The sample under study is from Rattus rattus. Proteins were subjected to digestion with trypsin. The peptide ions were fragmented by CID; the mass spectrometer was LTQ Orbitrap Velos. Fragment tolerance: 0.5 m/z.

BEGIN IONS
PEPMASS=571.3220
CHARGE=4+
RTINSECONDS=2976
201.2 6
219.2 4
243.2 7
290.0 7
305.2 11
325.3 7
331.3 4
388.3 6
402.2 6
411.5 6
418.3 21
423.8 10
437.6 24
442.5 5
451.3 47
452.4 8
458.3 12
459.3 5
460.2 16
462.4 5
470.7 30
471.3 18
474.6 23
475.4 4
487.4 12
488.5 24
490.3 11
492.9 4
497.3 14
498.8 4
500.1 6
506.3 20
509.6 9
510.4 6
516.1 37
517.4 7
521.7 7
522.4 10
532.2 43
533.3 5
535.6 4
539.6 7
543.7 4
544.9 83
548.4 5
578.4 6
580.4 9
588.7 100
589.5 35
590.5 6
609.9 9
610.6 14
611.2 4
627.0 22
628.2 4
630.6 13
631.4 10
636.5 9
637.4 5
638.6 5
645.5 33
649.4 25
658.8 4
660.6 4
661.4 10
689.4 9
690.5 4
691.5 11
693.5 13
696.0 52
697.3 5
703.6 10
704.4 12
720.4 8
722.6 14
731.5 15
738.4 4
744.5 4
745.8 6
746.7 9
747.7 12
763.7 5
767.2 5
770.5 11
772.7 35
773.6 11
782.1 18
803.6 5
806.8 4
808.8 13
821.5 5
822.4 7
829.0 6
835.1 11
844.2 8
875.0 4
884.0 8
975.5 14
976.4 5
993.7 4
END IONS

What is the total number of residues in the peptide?
Number of residues: 15.

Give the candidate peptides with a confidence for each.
{"(+304.21)-LC(+57.02)AATATILDK(+304.21)PEDR": "99%"}

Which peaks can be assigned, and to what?
b1 418.3, b7^2 497.3, y4 516.1, y6^2 532.2, b8-H2O^2 544.9, b2 578.4, y7^2 588.7, b9^2 610.6, y8^2 645.5, b3 649.4, y9^2 696.0, b4 720.4, y10^2 731.5, y11^2 782.1, b5 821.5, b11^2 884.0

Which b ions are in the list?
b1, b2, b3, b4, b5, b7, b9 and b11.

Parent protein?
D-dopachrome decarboxylase (Ddt, P80254, Rattus norvegicus), residues 23 to 37.